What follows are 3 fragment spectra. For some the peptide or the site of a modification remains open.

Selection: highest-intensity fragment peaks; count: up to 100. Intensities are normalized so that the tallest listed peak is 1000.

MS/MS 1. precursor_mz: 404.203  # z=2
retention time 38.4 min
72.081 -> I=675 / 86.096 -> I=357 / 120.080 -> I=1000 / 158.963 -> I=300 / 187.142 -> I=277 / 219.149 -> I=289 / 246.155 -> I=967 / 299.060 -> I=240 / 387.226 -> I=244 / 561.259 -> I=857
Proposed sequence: unassigned
Neutral mass: 806.391 Da

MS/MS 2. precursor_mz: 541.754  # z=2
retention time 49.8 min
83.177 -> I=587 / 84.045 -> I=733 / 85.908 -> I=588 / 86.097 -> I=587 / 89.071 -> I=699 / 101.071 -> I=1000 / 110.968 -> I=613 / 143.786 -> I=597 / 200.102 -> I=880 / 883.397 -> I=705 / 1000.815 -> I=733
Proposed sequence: no peptide assigned
Neutral mass: 1081.493 Da

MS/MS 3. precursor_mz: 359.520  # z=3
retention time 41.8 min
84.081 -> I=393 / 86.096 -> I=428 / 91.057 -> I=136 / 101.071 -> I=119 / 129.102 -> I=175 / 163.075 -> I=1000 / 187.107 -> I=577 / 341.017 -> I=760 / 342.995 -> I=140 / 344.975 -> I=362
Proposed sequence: no peptide assigned
Neutral mass: 1075.538 Da

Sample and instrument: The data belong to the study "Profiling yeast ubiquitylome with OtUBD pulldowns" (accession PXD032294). The analysed material came from Saccharomyces cerevisiae. Sample conditions: material: whole cell lysate, affinity pulldown eluate; medium: YPD; time: mid-exponential phase. The protein sample was treated with trypsin for digestion. The mass spectrometer used for acquisition was Q Exactive.